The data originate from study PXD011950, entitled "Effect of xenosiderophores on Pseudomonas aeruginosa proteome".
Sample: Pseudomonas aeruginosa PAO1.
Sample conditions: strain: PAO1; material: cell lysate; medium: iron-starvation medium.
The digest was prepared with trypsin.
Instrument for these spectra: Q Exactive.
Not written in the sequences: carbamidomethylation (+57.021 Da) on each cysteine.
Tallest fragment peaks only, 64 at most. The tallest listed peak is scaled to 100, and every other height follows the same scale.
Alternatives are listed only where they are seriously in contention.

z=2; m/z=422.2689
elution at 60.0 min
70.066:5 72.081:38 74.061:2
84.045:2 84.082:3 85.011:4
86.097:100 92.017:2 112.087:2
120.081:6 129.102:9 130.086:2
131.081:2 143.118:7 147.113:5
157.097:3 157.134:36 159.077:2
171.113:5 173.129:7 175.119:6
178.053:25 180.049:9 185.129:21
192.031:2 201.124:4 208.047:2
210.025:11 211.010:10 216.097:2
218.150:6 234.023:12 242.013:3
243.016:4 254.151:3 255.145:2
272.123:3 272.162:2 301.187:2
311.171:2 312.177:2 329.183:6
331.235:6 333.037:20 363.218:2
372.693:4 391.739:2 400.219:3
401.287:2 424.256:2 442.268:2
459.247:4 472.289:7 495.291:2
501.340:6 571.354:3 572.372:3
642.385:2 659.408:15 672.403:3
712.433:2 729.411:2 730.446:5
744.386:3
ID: LASAGLLAK
Reliability: 0.99
Other possibilities: none
Modifications: none
Mass error: +0.8 ppm
Explained intensity: 54%
Bond coverage: 8 of 8
Taxon: Pseudomonas aeruginosa
Neutral mass: 842.523 Da
Fragment assignments:
84.082  Imm-K-NH3
86.097  Imm-L/I
129.102  y1-H2O
130.086  y1-NH3
131.081  internal AS-CO
143.118  internal GL-CO
147.113  y1
157.134  a2
159.077  internal AS
171.113  internal GL
185.129  b2
201.124  y2-NH3
216.097  internal SAG
218.150  y2
254.151  b3-H2O
272.162  b3
329.183  internal SAGL
331.235  y3
400.219  b5
495.291  b6-H2O
501.340  y5
572.372  y6
642.385  y7-NH3
659.408  y7
712.433  y8-H2O
730.446  y8